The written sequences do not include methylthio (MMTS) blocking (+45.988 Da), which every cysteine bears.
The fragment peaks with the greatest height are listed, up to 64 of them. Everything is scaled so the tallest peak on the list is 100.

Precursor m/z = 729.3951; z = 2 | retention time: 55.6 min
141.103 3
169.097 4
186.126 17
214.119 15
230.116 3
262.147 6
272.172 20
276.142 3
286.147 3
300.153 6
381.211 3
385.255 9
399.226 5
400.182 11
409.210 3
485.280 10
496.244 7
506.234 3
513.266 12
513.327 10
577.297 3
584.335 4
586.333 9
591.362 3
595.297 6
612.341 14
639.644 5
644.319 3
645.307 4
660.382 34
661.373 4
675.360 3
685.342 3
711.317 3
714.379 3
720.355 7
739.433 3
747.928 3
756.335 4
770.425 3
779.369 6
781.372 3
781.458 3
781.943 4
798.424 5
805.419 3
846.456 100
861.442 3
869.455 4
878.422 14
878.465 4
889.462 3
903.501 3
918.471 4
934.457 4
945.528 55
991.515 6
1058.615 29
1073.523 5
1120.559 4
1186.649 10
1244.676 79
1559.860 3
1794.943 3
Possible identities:
- NVGELVWFQLPR (confidence 99%)
Formula: C69H104N18O17 | Precursor error: -4.8 ppm | Intensity explained: 70% | Cleavages seen: 7 of 11 | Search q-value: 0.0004 | Source protein: RNA polymerase III RPC4 (Tb09.211.2090, Q38DU8) | Neutral mass: 1456.776 Da
What each peak is: {"186.126": "a2", "214.119": "b2", "272.172": "y2", "300.153": "int. GEL", "385.255": "y3", "399.226": "int. VGEL", "400.182": "b4", "496.244": "b5-NH3", "513.266": "b5", "584.335": "a6", "595.297": "b6-NH3", "612.341": "b6", "660.382": "y5", "770.425": "a7", "781.372": "b7-NH3", "798.424": "b7", "846.456": "y6", "945.528": "y7", "1058.615": "y8", "1073.523": "b9", "1244.676": "y10"}

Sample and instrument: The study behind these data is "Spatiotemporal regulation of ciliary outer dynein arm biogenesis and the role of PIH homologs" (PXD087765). Species sampled: Trypanosoma brucei. Recorded for this sample: genotype: PIH1D1 RNAi knockdown. Digestion: trypsin. Spectra were acquired on TripleTOF 5600.